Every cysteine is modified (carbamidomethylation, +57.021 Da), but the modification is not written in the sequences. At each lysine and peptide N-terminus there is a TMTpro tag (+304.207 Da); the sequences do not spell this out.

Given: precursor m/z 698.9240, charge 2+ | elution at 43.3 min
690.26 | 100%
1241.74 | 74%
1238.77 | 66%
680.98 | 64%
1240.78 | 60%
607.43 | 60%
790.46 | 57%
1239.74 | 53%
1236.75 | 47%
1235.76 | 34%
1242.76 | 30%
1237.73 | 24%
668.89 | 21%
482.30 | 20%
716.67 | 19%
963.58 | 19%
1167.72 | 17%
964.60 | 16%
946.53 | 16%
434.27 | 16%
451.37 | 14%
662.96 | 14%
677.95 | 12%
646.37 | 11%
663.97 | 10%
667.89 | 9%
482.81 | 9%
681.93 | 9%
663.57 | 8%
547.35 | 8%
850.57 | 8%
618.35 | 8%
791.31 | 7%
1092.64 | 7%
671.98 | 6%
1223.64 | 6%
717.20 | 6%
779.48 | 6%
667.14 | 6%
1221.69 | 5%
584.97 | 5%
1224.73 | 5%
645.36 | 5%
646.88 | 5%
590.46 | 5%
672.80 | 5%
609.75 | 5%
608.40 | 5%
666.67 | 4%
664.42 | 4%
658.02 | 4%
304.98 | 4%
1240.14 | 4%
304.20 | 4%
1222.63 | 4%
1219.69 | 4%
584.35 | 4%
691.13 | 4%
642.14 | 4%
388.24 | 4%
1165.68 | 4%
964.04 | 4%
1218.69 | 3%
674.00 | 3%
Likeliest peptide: ELAGDRK
Chance of being right: 95%
Modified residues: only the fixed ones
Calculated monoisotopic mass: 1395.8331 Da
From protein: Amine oxidase (KY5_6313, A0A291QHY4)
Position in protein: 297-303
Neutral mass: 1395.833 Da
Identified fragments: 451.37 -> y1+; 607.43 -> y2+; 779.48 -> y4+; 850.57 -> y5+; 963.58 -> y6+; 482.30 -> y6++; 434.27 -> b1+; 547.35 -> b2+; 618.35 -> b3+; 790.46 -> b5+; 946.53 -> b6+; 690.26 -> parent-H2O++; 608.40 -> y2+ M+1; 791.31 -> b5+ M+1

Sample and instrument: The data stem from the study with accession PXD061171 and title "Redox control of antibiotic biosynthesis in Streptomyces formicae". The sample comes from Streptomyces formicae. Sample details: material: whole-cell biomass; medium: SFM agar; time: 5 days growth. The digestion used trypsin. Acquisition details: instrument Orbitrap Eclipse, fragmentation CID. MS2 resolution: low (0.5 m/z tolerance).